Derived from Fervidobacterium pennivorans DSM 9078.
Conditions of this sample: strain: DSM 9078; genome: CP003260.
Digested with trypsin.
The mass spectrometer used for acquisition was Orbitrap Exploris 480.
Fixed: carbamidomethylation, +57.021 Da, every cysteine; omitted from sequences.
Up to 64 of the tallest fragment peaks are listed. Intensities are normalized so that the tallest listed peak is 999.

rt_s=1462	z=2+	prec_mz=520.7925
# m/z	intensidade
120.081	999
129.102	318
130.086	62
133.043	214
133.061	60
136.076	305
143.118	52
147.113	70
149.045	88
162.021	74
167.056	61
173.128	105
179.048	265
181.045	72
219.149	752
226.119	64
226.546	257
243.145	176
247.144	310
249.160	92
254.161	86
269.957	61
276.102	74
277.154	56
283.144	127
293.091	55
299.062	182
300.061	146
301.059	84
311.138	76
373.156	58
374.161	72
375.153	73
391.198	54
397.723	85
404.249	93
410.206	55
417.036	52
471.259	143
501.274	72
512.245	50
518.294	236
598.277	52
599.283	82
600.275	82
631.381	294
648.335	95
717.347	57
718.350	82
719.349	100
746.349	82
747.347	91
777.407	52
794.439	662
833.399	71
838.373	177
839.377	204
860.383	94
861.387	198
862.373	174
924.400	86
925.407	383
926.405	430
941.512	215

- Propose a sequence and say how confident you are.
  VFYINKEK
ID confidence: 0.99

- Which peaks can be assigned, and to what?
  120.081: immonium F
129.102: y1-H2O
130.086: y1-NH3
136.076: immonium Y
147.113: y1
219.149: a2
243.145: internal-NK
247.144: b2
249.160: internal-YI-CO
277.154: internal-YI
283.144: internal-FY-CO
311.138: internal-FY
391.198: internal-YIN
397.723: y6++
404.249: y3
410.206: b3
471.259: y7++
518.294: y4
631.381: y5
777.407: y6-NH3
794.439: y6
941.512: y7

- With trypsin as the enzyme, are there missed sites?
  Missed sites: 1, after K6.

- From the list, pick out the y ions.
  y1, y3, y4, y5, y6 and y7.

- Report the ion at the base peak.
  That's immonium F at m/z 120.081, in other words the immonium ion of phenylalanine.

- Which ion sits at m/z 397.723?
  The peak at m/z 397.723 is assigned to y6++, which represents the last 6 residues (YINKEK), charge 2+.